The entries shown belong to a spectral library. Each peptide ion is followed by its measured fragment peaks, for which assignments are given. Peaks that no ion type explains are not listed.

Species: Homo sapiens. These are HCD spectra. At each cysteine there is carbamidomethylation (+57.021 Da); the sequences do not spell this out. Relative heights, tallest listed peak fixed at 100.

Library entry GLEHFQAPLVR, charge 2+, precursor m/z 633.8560
- (110.072 | 67) "imm H"
- (120.081 | 28) "imm F"
- (143.118 | 17) "a2"
- (171.113 | 21) "b2"
- (175.120 | 52) "y1"
- (249.098 | 12) "internal EH-H2O"
- (267.108 | 18) "internal EH"
- (285.134 | 15) "internal HF"
- (409.218 | 14) "a4"
- (437.216 | 23) "b4"
- (467.295 | 6) "y4-NH3"
- (484.326 | 35) "y4"
- (539.792 | 6) "y9-H2O++"
- (548.795 | 7) "y9++"
- (555.364 | 62) "y5"
- (556.291 | 9) "a5"
- (584.280 | 16) "b5"
- (625.336 | 5) "prec-NH3++"
- (666.391 | 15) "y6-NH3"
- (683.422 | 91) "y6"
- (783.380 | 15) "b7"
- (830.491 | 100) "y7"
- (967.550 | 29) "y8"
- (1096.587 | 15) "y9"
Reliability: confident, 99%

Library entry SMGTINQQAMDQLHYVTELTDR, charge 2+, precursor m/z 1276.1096
- (175.120 | 48) "y1"
- (219.080 | 4) "b2"
- (243.109 | 8) "internal NQ"
- (290.146 | 8) "y2"
- (359.139 | 18) "b4-H2O"
- (371.169 | 8) "internal NQQ"
- (377.151 | 16) "b4"
- (391.195 | 31) "y3"
- (472.224 | 13) "b5-H2O"
- (504.280 | 44) "y4"
- (586.266 | 4) "b6-H2O"
- (604.281 | 9) "b6"
- (633.323 | 19) "y5"
- (715.315 | 7) "b7-NH3"
- (732.336 | 10) "b7"
- (734.371 | 81) "y6"
- (833.437 | 64) "y7"
- (842.391 | 4) "b8-H2O"
- (843.373 | 5) "b8-NH3"
- (860.395 | 10) "b8"
- (913.426 | 8) "b9-H2O"
- (914.399 | 7) "b9-NH3"
- (931.429 | 8) "b9"
- (965.959 | 10) "y16-NH3++"
- (966.462 | 15) "y16-NH3++ M+1"
- (974.470 | 8) "y16++"
- (996.502 | 76) "y8"
- (1031.494 | 29) "y17++"
- (1088.027 | 17) "y18++"
- (1133.564 | 83) "y9"
- (1167.066 | 34) "y20++"
- (1177.500 | 14) "b11"
- (1246.652 | 30) "y10"
- (1267.601 | 100) "prec-NH3++"
- (1356.681 | 6) "y11-H2O"
- (1357.675 | 10) "y11-NH3"
- (1374.706 | 48) "y11"
- (1401.617 | 4) "b13-NH3"
- (1489.742 | 35) "y12"
- (1555.705 | 23) "b14"
- (1620.777 | 35) "y13"
- (1691.818 | 45) "y14"
- (1701.735 | 4) "b15-NH3"
- (1718.781 | 24) "b15"
- (1802.835 | 8) "y15-NH3"
- (1817.855 | 21) "b16"
- (1819.856 | 29) "y15"
- (2047.924 | 7) "b18"
- (2048.924 | 10) "b18 M+1"
- (2061.991 | 18) "y17"
- (2160.989 | 9) "b19"
- (2377.097 | 15) "b21"
Reliability: confident, 99%

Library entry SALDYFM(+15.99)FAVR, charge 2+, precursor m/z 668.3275
- (120.081 | 6) "imm F"
- (131.082 | 51) "a2"
- (136.076 | 33) "imm Y"
- (157.134 | 14) "internal AL-CO"
- (159.077 | 53) "b2"
- (175.120 | 42) "y1"
- (185.129 | 6) "internal AL"
- (201.124 | 6) "internal LD-CO"
- (229.119 | 21) "internal LD"
- (272.161 | 23) "b3"
- (274.189 | 15) "y2"
- (300.158 | 5) "internal ALD"
- (345.225 | 18) "y3"
- (387.191 | 26) "b4"
- (392.183 | 5) "internal LDY"
- (393.703 | 5) "y6++"
- (475.237 | 5) "y7++"
- (492.293 | 35) "y4"
- (575.334 | 23) "y5-CH4SO"
- (639.328 | 39) "y5"
- (722.399 | 68) "y6-CH4SO"
- (786.397 | 87) "y6"
- (885.462 | 54) "y7-CH4SO"
- (949.463 | 69) "y7"
- (1000.488 | 77) "y8-CH4SO"
- (1064.491 | 100) "y8"
- (1113.579 | 7) "y9-CH4SO"
- (1177.579 | 14) "y9"
Reliability: confident, 99%

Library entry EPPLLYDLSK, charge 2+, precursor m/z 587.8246
- (129.103 | 16) "y1-H2O"
- (130.087 | 8) "y1-NH3"
- (136.077 | 15) "imm Y"
- (147.114 | 12) "y1"
- (183.150 | 100) "internal PL-CO"
- (199.109 | 17) "a2"
- (201.125 | 6) "internal LS"
- (209.093 | 60) "b2-H2O"
- (211.145 | 32) "internal PL"
- (216.136 | 8) "y2-H2O"
- (227.104 | 3) "b2"
- (234.146 | 26) "y2"
- (249.161 | 5) "internal LY-CO"
- (251.104 | 2) "internal YD-CO"
- (277.157 | 3) "internal LY"
- (279.100 | 6) "internal YD"
- (298.141 | 2) "internal DLS-H2O"
- (306.147 | 32) "b3-H2O"
- (316.153 | 2) "internal DLS"
- (324.230 | 9) "internal PLL"
- (329.221 | 3) "y3-H2O"
- (347.231 | 28) "y3"
- (392.184 | 20) "internal LYD"
- (419.232 | 14) "b4-H2O"
- (444.250 | 3) "y4-H2O"
- (445.235 | 2) "y4-NH3"
- (462.259 | 21) "y4"
- (474.777 | 8) "y8++"
- (479.215 | 4) "internal YDLS"
- (487.293 | 2) "internal PLLY"
- (505.267 | 5) "internal LLYD"
- (523.304 | 4) "y9++"
- (532.318 | 3) "b5-H2O"
- (602.322 | 9) "internal PLLYD"
- (607.316 | 4) "y5-H2O"
- (625.323 | 56) "y5"
- (715.406 | 2) "internal PLLYDL"
- (720.393 | 2) "y6-H2O"
- (738.408 | 55) "y6"
- (851.493 | 22) "y7"
- (948.547 | 27) "y8"
Reliability: confident, 99%